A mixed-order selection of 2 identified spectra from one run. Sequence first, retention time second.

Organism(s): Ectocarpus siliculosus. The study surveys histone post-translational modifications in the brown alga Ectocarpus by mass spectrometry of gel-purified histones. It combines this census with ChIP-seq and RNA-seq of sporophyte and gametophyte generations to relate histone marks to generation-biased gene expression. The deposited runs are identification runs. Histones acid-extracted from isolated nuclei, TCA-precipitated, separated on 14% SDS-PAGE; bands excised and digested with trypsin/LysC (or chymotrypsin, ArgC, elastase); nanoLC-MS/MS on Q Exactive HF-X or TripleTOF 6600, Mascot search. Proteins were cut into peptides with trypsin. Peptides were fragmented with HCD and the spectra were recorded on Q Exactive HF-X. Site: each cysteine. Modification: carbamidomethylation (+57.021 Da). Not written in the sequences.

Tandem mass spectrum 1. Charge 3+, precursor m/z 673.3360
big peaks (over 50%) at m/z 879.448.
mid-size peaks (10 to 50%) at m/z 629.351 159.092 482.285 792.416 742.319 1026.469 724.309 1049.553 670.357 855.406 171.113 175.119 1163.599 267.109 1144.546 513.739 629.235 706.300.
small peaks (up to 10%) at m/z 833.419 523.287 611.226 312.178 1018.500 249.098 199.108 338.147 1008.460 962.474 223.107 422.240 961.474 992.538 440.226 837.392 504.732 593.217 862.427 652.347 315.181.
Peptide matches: {"EHAM(ox)GSILNGISYFGLHR": "99%"}
Peaks accounted for:
| m/z | ion |
|---|---|
| 171.113 | GI internal |
| 175.119 | y1 |
| 249.098 | b2-H2O |
| 267.109 | b2 |
| 312.178 | y2 |
| 315.181 | y5^2 |
| 338.147 | b3 |
| 440.226 | y7^2 |
| 482.285 | y4 |
| 504.732 | b10-H2O^2 |
| 513.739 | b10^2 |
| 611.226 | b6-H2O |
| 629.235 | b6 |
| 629.351 | y5 |
| 724.309 | b7-H2O |
| 742.319 | b7 |
| 792.416 | y6 |
| 837.392 | b8-H2O |
| 855.406 | b8 |
| 862.427 | y7-NH3 |
| 879.448 | y7 |
| 962.474 | b10-CH4SO |
| 992.538 | y8 |
| 1008.460 | b10-H2O |
| 1026.469 | b10 |
| 1049.553 | y9 |
| 1163.599 | y10 |
RT (min): 64.3

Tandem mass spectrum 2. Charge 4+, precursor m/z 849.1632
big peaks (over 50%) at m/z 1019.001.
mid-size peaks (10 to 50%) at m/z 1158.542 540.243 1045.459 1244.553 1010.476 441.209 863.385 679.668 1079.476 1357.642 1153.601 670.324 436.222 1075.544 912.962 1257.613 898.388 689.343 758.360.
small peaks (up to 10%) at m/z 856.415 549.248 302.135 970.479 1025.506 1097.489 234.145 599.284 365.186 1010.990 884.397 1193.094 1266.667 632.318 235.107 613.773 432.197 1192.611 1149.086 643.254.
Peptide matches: {"M(ox)R(me)VTQGCFSFLPDLSDDQIKQQVAYAMSK": "99%"}
Peaks accounted for:
| m/z | ion |
|---|---|
| 234.145 | y2 |
| 235.107 | FS internal |
| 365.186 | y3 |
| 432.197 | b7^2 |
| 436.222 | y4 |
| 540.243 | b9-H2O^2 |
| 549.248 | b9^2 |
| 599.284 | y5 |
| 613.773 | b10-H2O^2 |
| 643.254 | PDLSDD internal |
| 670.324 | y6 |
| 679.668 | y18^3 |
| 856.415 | y15^2 |
| 863.385 | b7 |
| 912.962 | y16^2 |
| 970.479 | y17^2 |
| 1010.476 | b26^3 |
| 1019.001 | y18^2 |
| 1025.506 | y9 |
| 1075.544 | y19^2 |
| 1079.476 | b9-H2O |
| 1097.489 | b9 |
| 1149.086 | y20^2 |
| 1153.601 | y10 |
| 1244.553 | b10 |
| 1257.613 | y22-NH3^2 |
| 1357.642 | b11 |
RT (min): 81.3